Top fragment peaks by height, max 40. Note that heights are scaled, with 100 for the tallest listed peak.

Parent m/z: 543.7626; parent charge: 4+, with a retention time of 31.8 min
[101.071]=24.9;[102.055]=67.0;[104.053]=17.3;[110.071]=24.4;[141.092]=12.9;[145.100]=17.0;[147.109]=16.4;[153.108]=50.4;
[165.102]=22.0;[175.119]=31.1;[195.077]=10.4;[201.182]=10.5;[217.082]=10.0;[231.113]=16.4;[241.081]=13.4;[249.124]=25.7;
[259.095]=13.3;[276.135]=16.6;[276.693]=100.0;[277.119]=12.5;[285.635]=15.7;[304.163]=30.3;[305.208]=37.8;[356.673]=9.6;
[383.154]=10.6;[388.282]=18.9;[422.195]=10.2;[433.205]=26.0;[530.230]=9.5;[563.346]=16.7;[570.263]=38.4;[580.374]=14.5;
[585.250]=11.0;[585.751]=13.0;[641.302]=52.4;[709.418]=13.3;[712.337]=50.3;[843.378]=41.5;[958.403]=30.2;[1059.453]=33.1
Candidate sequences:
* K(itraq8)FEEFQTDMAAHEER, favoured
* (itraq8)-KFEEFQTDMAAHEER, outside chance
The fragments leave the site open.
Peaks accounted for, taking the likeliest candidate:
175.119  y1+
304.163  y2+
433.205  y3+
570.263  y4+
285.635  y4++
641.302  y5+
712.337  y6+
356.673  y6++
843.378  y7+
422.195  y7++
958.403  y8+
1059.453  y9+
530.230  y9++
580.374  b2+
709.418  b3+
277.119  y4-NH3++
585.250  y10-H2O++
585.751  y10-NH3++
563.346  b2-NH3+
217.082  int TD
241.081  int EE-H2O
259.095  int EE
276.135  int FQ
101.071  imm. Q
102.055  imm. E
104.053  imm. M
110.071  imm. H

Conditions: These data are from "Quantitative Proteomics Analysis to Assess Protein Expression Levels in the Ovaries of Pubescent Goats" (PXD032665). Organism: Capra hircus. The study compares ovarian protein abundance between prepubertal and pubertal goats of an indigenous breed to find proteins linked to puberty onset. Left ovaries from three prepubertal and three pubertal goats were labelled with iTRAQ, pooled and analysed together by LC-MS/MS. Sample conditions: strain: Anhui white goat; material: ovary; itraq mix: prepubertal and pubertal ovaries. The enzyme used for digestion was trypsin. Instrument = Q Exactive HF.